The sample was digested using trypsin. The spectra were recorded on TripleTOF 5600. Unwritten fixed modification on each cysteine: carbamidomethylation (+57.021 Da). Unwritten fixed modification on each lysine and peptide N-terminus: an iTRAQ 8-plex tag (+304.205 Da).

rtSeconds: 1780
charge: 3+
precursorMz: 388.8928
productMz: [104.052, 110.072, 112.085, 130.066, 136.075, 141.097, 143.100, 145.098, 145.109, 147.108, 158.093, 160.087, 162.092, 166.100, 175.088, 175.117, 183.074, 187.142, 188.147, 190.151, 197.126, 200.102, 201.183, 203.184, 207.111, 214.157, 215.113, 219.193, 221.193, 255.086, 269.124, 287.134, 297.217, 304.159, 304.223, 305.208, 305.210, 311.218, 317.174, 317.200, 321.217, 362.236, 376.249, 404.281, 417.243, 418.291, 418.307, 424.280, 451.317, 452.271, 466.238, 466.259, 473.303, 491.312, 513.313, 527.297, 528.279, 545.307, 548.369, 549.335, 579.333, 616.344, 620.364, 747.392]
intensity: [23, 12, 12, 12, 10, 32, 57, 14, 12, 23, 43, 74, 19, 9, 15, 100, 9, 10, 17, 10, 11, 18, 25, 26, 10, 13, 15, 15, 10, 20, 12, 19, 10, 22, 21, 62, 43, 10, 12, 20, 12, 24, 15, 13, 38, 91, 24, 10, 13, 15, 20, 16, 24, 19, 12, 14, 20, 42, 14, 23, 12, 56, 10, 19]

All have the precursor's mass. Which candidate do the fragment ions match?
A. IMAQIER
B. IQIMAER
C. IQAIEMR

Option A. b and y ions matched in the spectrum: 9 for A, 4 for B and 3 for C.

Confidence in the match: 0.99
Annotation: y1 +R at 175.117, y2 +E at 304.159, y3 +I at 417.243, y4 +Q at 545.307, y5 +A at 616.344, y6 +M at 747.392, b1 +I at 418.291, b2 +M at 549.335, b3 +A at 620.364, y1-NH3 at 158.093, y2-NH3 at 287.134, y4-H2O at 527.297, y4-NH3 at 528.279, Imm-M at 104.052, Imm-R-NH3 at 112.085, cleaved tag at 305.210